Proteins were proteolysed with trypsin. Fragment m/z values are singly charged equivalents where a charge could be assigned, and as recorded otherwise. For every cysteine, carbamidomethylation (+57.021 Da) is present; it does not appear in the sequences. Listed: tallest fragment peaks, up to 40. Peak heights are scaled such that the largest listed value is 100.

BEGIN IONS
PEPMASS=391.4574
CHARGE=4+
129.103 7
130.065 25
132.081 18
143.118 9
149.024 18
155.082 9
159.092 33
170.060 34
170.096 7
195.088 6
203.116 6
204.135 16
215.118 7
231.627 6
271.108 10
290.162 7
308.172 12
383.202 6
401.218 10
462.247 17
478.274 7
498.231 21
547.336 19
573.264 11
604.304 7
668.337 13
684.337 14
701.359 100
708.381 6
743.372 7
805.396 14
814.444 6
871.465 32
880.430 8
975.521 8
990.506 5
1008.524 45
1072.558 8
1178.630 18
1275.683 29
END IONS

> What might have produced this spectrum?
WTPGLHGLPERN[+0.9840]GK
Match probability: 98%

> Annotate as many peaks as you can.
204.135: y2; 159.092: y4^3; 604.304: y5; 701.359: y6; 814.444: y7; 871.465: y8; 1008.524: y9; 1178.630: y11; 1275.683: y12; 129.103: y1-18; 684.337: y6-17; 990.506: y9-18; 155.082: int PG; 195.088: int HG; 308.172: int GLH; 383.202: int PER; 462.247: int PGLHG; 498.231: int PERN[+0.9840]

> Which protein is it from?
Fatty acid synthase (SFRICE_016610, A0A2H1WN88, Spodoptera frugiperda), residues 115 to 128; it is shared, with other genes numbering 2.